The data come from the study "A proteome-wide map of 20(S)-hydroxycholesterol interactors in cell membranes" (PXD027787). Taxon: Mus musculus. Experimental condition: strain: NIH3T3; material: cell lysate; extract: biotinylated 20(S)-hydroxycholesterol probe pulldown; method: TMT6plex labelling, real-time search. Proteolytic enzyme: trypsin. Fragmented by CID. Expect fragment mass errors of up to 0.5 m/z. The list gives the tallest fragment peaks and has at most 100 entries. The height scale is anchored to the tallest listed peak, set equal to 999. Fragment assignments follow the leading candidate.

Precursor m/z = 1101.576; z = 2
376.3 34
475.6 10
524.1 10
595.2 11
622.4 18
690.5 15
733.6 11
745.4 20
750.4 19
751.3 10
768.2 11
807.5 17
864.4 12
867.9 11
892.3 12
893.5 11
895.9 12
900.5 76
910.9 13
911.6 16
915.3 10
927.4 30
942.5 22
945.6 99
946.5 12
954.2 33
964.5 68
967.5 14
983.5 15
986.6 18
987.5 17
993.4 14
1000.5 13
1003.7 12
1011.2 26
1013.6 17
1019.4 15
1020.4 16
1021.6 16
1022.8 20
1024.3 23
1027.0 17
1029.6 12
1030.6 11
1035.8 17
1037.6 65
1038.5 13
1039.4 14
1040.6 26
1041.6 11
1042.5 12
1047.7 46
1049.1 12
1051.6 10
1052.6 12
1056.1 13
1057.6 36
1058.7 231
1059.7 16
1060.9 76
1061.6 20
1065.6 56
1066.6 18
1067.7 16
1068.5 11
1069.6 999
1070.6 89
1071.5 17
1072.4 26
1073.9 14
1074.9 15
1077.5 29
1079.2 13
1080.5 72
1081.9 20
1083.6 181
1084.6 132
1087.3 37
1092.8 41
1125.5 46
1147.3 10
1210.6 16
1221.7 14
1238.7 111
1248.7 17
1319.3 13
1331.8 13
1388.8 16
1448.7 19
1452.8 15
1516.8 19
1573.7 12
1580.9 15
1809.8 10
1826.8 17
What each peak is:
- y1, 376.3
- y6, 964.5
- y7, 1077.5
- b6, 954.2
- b8, 1125.5
- b9, 1238.7
- prec-H2O^2, 1092.8
Top hit: (tmt)-YTQQGFGNLPIC(cam)M(ox)AK(tmt)
Reliability: strong, 90%
PTMs: a TMT 6/10/11-plex tag on the N-terminus, carbamidomethylation on C12, oxidation on M13 and a TMT 6/10/11-plex tag on K15
Monoisotopic mass: 2201.1379 Da
Explained intensity: 10%
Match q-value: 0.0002
Source protein: Monofunctional C1-tetrahydrofolate synthase, mitochondrial (Mthfd1l, Q3V3R1)
Location: 894-908
Taxon: Mus musculus
Order taken from the database: Y1-F6, G7-N8, P10-A14